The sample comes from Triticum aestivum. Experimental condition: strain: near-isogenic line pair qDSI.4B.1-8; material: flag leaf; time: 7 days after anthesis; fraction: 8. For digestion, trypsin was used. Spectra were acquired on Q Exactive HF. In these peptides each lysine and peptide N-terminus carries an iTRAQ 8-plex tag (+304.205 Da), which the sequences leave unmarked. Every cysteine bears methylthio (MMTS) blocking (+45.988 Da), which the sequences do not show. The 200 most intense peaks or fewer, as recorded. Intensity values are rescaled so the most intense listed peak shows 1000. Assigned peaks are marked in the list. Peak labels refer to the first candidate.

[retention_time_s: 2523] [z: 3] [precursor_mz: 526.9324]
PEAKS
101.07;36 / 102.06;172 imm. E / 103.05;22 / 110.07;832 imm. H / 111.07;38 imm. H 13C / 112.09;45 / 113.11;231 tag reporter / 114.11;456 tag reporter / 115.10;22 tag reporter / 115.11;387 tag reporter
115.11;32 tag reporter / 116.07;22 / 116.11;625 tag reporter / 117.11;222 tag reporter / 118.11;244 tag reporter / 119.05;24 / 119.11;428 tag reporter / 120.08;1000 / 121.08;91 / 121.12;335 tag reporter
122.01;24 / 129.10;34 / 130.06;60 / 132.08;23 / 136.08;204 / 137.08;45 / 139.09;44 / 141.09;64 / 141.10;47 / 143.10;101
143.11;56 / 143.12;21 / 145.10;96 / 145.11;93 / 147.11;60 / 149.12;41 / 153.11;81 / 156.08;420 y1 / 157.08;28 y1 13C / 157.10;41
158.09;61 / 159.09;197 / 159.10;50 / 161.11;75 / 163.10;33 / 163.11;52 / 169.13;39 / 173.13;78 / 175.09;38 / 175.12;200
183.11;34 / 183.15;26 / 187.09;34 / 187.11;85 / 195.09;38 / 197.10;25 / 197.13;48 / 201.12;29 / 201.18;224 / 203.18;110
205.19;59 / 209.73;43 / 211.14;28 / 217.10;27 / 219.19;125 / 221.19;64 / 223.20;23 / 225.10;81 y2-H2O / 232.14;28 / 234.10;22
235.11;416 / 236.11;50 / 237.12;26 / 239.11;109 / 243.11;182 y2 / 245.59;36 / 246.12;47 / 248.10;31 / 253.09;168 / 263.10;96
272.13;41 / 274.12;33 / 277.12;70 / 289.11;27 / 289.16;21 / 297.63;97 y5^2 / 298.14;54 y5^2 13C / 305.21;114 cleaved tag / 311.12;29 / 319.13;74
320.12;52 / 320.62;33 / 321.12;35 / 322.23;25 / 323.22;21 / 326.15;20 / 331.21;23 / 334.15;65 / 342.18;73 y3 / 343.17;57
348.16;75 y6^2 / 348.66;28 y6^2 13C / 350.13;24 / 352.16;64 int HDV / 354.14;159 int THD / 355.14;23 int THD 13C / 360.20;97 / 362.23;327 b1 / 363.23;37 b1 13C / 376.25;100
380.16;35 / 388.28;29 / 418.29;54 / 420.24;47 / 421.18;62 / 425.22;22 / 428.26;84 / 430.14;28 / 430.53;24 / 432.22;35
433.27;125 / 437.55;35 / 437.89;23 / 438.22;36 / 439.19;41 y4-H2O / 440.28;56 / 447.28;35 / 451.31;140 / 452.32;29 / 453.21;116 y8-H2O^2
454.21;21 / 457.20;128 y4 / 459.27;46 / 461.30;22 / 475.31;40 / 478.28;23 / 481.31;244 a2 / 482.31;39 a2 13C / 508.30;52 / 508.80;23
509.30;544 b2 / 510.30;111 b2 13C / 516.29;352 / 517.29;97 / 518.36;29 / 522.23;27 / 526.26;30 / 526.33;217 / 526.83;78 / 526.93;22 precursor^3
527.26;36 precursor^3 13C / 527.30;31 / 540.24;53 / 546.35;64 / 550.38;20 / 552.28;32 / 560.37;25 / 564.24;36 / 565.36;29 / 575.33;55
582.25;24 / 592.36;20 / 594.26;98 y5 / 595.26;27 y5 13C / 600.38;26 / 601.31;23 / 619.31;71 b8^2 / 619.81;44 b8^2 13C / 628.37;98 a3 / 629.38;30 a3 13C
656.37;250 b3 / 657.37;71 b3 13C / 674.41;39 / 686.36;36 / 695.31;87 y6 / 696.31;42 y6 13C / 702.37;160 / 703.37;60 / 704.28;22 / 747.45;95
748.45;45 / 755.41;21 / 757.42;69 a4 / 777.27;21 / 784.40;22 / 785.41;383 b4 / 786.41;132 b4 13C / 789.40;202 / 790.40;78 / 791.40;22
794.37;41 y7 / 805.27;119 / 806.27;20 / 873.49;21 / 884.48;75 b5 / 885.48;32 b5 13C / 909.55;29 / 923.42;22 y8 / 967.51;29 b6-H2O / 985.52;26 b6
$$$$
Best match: GFFEVTHDVSH
Match confidence: very strong, 99%
Elemental formula: C65[13C]7H103N18[15N]O21; Share of listed intensity explained: 48%; Cleavages seen: 10 of 10; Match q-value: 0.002; Neutral mass: 1577.775 Da; Termini: one end was not made by the enzyme